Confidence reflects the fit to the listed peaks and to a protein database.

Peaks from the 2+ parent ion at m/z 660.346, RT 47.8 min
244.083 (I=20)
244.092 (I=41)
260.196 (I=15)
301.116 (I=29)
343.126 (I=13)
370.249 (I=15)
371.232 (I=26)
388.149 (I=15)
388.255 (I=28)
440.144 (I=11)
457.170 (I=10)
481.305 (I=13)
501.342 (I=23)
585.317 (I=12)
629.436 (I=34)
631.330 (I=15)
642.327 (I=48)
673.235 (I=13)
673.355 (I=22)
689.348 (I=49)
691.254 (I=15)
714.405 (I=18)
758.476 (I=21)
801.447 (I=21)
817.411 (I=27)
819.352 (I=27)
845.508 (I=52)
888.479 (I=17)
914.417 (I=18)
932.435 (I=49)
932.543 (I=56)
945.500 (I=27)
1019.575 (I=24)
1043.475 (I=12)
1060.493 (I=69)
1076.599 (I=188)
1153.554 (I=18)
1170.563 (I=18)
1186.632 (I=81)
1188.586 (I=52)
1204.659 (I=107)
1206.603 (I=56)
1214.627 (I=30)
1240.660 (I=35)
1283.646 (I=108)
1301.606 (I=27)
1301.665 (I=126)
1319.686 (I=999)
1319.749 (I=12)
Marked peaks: 260.196 is y2 +KL | 388.255 is y3 +Q | 501.342 is y4 +I | 629.436 is y5 +K | 758.476 is y6 +E | 845.508 is y7 +S | 932.543 is y8 +S | 1019.575 is y9 +S | 1076.599 is y10 +G | 1204.659 is y11 +Q | 244.092 is b2 +DQ | 301.116 is b3 +G | 388.149 is b4 +S | 691.254 is b7 +SSE | 819.352 is b8 +K | 932.435 is b9 +I | 1060.493 is b10 +Q | 1188.586 is b11 +K | 371.232 is y3-NH3 | 1186.632 is y11-H2O | 457.170 is b5-H2O | 673.235 is b7-H2O | 914.417 is b9-H2O | 1043.475 is b10-NH3 | 1170.563 is b11-H2O | 1319.686 is precursor
Proposed peptides:
1. DQGSSSEKIQKL	99%
Calculated monoisotopic mass: 1318.6729 Da; Matched intensity: 73%; Cleavages seen: 11 of 11; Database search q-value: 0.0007; Protein match: Chymotrypsinogen A (P00766); Protein positions: 72-83; Protein's organism: Bos taurus; Neutral mass: 1318.677 Da; Stretches of unproven order: none

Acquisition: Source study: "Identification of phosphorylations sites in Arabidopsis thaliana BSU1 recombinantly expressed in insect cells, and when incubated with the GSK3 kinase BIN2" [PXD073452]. Taxonomy: Arabidopsis thaliana. Protease for the digest: chymotrypsin.